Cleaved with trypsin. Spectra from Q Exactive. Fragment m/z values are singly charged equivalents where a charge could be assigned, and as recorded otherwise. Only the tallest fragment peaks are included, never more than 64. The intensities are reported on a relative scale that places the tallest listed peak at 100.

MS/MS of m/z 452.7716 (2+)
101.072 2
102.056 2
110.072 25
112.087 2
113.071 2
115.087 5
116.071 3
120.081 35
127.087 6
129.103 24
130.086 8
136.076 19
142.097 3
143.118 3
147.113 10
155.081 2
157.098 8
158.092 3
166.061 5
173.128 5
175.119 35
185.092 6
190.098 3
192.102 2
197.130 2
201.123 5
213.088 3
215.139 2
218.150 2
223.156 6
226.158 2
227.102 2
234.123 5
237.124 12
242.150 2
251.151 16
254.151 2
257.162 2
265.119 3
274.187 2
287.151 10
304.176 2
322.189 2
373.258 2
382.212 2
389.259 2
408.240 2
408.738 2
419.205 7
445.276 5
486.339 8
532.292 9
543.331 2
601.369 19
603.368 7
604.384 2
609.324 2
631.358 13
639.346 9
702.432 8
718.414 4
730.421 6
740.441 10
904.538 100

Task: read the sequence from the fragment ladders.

A neutral mass of 903.529 Da follows from the precursor at m/z 452.7716 with charge 2+.

In the y series, reading runs from the C-terminus and begins at water plus a proton (19.018):
y1 175.119: +156.101 = R
y2 274.187: +99.068 = V
y3 373.258: +99.071 = V
y4 486.339: +113.081 = L/I
y5 601.369: +115.030 = D
Final y -> MH+: 303.17 = a mass that would fit F + R

b ladder from the N-terminus, baseline proton = 1.007:
b2 304.176: +303.169 = a mass that would fit F + R
b3 419.205: +115.029 = D
b4 532.292: +113.087 = L/I
b5 631.358: +99.066 = V
b6 730.421: +99.063 = V
Taking water and the last b ion from MH+ leaves 156.10 = R

Reading, N- to C-terminus: [303.169 Da]DLVVR (unresolved stretches are given as masses). Each L may be isoleucine.

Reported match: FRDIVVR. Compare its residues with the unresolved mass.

303.169 = FR (calculated 303.170)
Its calculated mass is 903.529 Da, and the precursor gives 903.529.

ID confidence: 99%
Explained peaks:
904.538: prec
120.081: imm F
175.119: y1
601.369: y5
631.358: b5
287.151: b2-NH3
740.441: y6-NH3
532.292: b4
702.432: a6
486.339: y4
419.205: b3
730.421: b6
158.092: y1-NH3
304.176: b2
112.087: imm R-NH3
274.187: y2
257.162: y2-NH3
373.258: y3